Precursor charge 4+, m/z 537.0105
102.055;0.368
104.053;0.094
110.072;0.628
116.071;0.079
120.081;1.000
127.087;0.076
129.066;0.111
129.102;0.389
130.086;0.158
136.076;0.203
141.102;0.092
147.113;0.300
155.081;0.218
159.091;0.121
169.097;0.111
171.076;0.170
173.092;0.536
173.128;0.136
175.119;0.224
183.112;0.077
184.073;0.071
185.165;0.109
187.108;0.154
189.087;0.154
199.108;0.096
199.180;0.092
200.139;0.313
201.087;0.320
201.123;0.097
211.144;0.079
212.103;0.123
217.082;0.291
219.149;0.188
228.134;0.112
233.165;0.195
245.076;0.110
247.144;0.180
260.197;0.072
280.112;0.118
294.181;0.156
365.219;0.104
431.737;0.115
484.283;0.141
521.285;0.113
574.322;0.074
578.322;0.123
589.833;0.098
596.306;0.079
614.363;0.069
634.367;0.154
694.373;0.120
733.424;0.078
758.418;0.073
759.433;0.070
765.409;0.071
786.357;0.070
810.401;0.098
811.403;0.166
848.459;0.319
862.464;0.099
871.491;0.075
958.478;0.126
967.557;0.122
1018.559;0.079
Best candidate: AETDETNGTAHFLE[Methyl]HLAFK
Certainty: 40%
Lower-ranked matches: something else 60%
Neutral mass: 2144.013 Da
Marked peaks:
102.055;0.368 = immonium E
104.053;0.094 = ?
110.072;0.628 = immonium H
116.071;0.079 = ?
120.081;1.000 = immonium F
127.087;0.076 = ?
129.066;0.111 = ?
129.102;0.389 = y(1)-H2O+
130.086;0.158 = y(1)-NH3+
136.076;0.203 = ?
141.102;0.092 = ?
147.113;0.300 = y(1)+
155.081;0.218 = ?
159.091;0.121 = ?
169.097;0.111 = ?
171.076;0.170 = ?
173.092;0.536 = a(2)+
173.128;0.136 = ?
175.119;0.224 = ?
183.112;0.077 = y(3)++
184.073;0.071 = ?
185.165;0.109 = ?
187.108;0.154 = ?
189.087;0.154 = ?
199.108;0.096 = ?
199.180;0.092 = ?
200.139;0.313 = ?
201.087;0.320 = b(2)+
201.123;0.097 = ?
211.144;0.079 = ?
212.103;0.123 = ?
217.082;0.291 = ?
219.149;0.188 = ?
228.134;0.112 = ?
233.165;0.195 = ?
245.076;0.110 = ?
247.144;0.180 = ?
260.197;0.072 = ?
280.112;0.118 = ?
294.181;0.156 = y(2)+
365.219;0.104 = y(3)+
431.737;0.115 = ?
484.283;0.141 = ?
521.285;0.113 = ?
574.322;0.074 = ?
578.322;0.123 = y(9)++
589.833;0.098 = ?
596.306;0.079 = ?
614.363;0.069 = ?
634.367;0.154 = ?
694.373;0.120 = ?
733.424;0.078 = ?
758.418;0.073 = y(6)+
759.433;0.070 = ?
765.409;0.071 = ?
786.357;0.070 = ?
810.401;0.098 = ?
811.403;0.166 = ?
848.459;0.319 = ?
862.464;0.099 = ?
871.491;0.075 = y(7)+
958.478;0.126 = ?
967.557;0.122 = ?
1018.559;0.079 = y(8)+

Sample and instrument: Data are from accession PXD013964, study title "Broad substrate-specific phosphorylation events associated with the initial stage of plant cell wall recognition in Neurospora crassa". Sample from Neurospora crassa. The sample: strain: FGSC 2489; genotype: wild type; medium: Vogel's salts, pre-grown on 2% sucrose; treatment: glucomannodextrins; dose: 2 mM; time: 2 minute. The sample was digested using trypsin. The instrument was Q Exactive.